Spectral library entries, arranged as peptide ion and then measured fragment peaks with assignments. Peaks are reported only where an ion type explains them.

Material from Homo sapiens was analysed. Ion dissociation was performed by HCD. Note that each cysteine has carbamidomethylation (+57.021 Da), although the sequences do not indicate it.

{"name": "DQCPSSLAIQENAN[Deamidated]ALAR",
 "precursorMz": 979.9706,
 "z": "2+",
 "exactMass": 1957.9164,
 "peaks": [
  {"x": 1555.808, "intensity": 58, "ann": "y15"},
  {"x": 1458.758, "intensity": 7, "ann": "y14"},
  {"x": 1371.722, "intensity": 22, "ann": "y13"},
  {"x": 1284.692, "intensity": 26, "ann": "y12"},
  {"x": 1171.608, "intensity": 100, "ann": "y11"},
  {"x": 1100.571, "intensity": 71, "ann": "y10"},
  {"x": 987.488, "intensity": 79, "ann": "y9"},
  {"x": 970.461, "intensity": 15, "ann": "y9-NH3"},
  {"x": 969.470, "intensity": 13, "ann": "y9-H2O"},
  {"x": 859.429, "intensity": 38, "ann": "y8"},
  {"x": 730.387, "intensity": 29, "ann": "y7"},
  {"x": 616.344, "intensity": 10, "ann": "y6"},
  {"x": 569.330, "intensity": 7, "ann": "int PSSLAI"},
  {"x": 545.305, "intensity": 13, "ann": "y5"},
  {"x": 456.248, "intensity": 15, "ann": "int PSSLA"},
  {"x": 430.277, "intensity": 60, "ann": "y4"},
  {"x": 404.123, "intensity": 38, "ann": "b3"},
  {"x": 387.098, "intensity": 10, "ann": "b3-NH3"},
  {"x": 385.208, "intensity": 6, "ann": "int PSSL"},
  {"x": 345.123, "intensity": 10, "ann": "int CPS"},
  {"x": 327.113, "intensity": 6, "ann": "int CPS-H2O"},
  {"x": 272.125, "intensity": 10, "ann": "int PSS"},
  {"x": 254.114, "intensity": 16, "ann": "int PSS-H2O"},
  {"x": 246.156, "intensity": 13, "ann": "y2"},
  {"x": 244.093, "intensity": 87, "ann": "b2"},
  {"x": 227.066, "intensity": 16, "ann": "b2-NH3"},
  {"x": 226.082, "intensity": 10, "ann": "b2-H2O"},
  {"x": 216.099, "intensity": 7, "ann": "a2"},
  {"x": 175.119, "intensity": 24, "ann": "y1"},
  {"x": 133.043, "intensity": 34, "ann": "C(cam) immonium"}
]}
Estimated confidence: 99%

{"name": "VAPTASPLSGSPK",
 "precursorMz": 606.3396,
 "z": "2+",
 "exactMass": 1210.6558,
 "peaks": [
  {"x": 1041.562, "intensity": 21, "ann": "y11"},
  {"x": 1023.545, "intensity": 3, "ann": "y11-H2O"},
  {"x": 944.507, "intensity": 35, "ann": "y10"},
  {"x": 926.500, "intensity": 3, "ann": "y10-H2O"},
  {"x": 843.460, "intensity": 51, "ann": "y9"},
  {"x": 825.453, "intensity": 4, "ann": "y9-H2O"},
  {"x": 772.421, "intensity": 28, "ann": "y8"},
  {"x": 754.413, "intensity": 2, "ann": "y8-H2O"},
  {"x": 685.391, "intensity": 41, "ann": "y7"},
  {"x": 667.380, "intensity": 4, "ann": "y7-H2O"},
  {"x": 556.804, "intensity": 3, "ann": "y12^2"},
  {"x": 521.285, "intensity": 100, "ann": "y11^2"},
  {"x": 512.279, "intensity": 16, "ann": "y11-H2O^2"},
  {"x": 475.253, "intensity": 6, "ann": "y5"},
  {"x": 463.751, "intensity": 4, "ann": "y10-H2O^2"},
  {"x": 388.220, "intensity": 3, "ann": "y4"},
  {"x": 357.179, "intensity": 12, "ann": "int PTAS"},
  {"x": 343.198, "intensity": 2, "ann": "y7^2"},
  {"x": 270.145, "intensity": 7, "ann": "int APT"},
  {"x": 252.136, "intensity": 11, "ann": "int APT-H2O"},
  {"x": 244.167, "intensity": 9, "ann": "y2"},
  {"x": 226.155, "intensity": 2, "ann": "y2-H2O"},
  {"x": 199.109, "intensity": 20, "ann": "int PT"},
  {"x": 181.098, "intensity": 8, "ann": "int PT-H2O"},
  {"x": 171.114, "intensity": 25, "ann": "b2"},
  {"x": 159.077, "intensity": 2, "ann": "int AS"},
  {"x": 143.119, "intensity": 9, "ann": "a2"},
  {"x": 129.103, "intensity": 6, "ann": "y1-H2O"}
]}
Estimated confidence: 99%